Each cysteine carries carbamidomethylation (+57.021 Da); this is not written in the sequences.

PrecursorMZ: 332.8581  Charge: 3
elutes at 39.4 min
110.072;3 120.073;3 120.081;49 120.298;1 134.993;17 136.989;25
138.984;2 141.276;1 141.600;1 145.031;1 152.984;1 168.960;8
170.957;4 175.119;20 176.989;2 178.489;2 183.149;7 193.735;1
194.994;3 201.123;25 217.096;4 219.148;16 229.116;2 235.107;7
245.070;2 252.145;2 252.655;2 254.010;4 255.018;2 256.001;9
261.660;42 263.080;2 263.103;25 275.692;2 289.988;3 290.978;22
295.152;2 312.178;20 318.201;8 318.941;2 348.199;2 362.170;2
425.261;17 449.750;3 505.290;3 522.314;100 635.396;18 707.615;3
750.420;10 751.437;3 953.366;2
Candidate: VFDLPIHR
Confidence: high
Formula: C47H73N13O11
Monoisotopic mass: 995.5553 Da
Share of listed intensity explained: 71%
Backbone bonds with an ion: 6 of 7
Protein match: Guanylate-binding protein 3 (GBP3, Q9H0R5)
Residues whose order the peaks leave open: V1-F2
Fragment matches:
110.072;3 [imm H] 120.073;3 [unassigned] 120.081;49 [imm F] 120.298;1 [unassigned] 134.993;17 [unassigned] 136.989;25 [unassigned]
138.984;2 [unassigned] 141.276;1 [unassigned] 141.600;1 [unassigned] 145.031;1 [unassigned] 152.984;1 [unassigned] 168.960;8 [unassigned]
170.957;4 [unassigned] 175.119;20 [y1] 176.989;2 [unassigned] 178.489;2 [unassigned] 183.149;7 [unassigned] 193.735;1 [unassigned]
194.994;3 [unassigned] 201.123;25 [int(DL-CO)] 217.096;4 [unassigned] 219.148;16 [a2] 229.116;2 [int(DL)] 235.107;7 [int(FD-CO)]
245.070;2 [unassigned] 252.145;2 [unassigned] 252.655;2 [unassigned] 254.010;4 [unassigned] 255.018;2 [unassigned] 256.001;9 [unassigned]
261.660;42 [y4++] 263.080;2 [unassigned] 263.103;25 [int(FD)] 275.692;2 [unassigned] 289.988;3 [unassigned] 290.978;22 [unassigned]
295.152;2 [y2-NH3] 312.178;20 [y2] 318.201;8 [y5++] 318.941;2 [unassigned] 348.199;2 [unassigned] 362.170;2 [b3]
425.261;17 [y3] 449.750;3 [unassigned] 505.290;3 [y4-NH3] 522.314;100 [y4] 635.396;18 [y5] 707.615;3 [unassigned]
750.420;10 [y6] 751.437;3 [unassigned] 953.366;2 [unassigned]

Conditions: Biological source: Homo sapiens. Fragmentation method: HCD.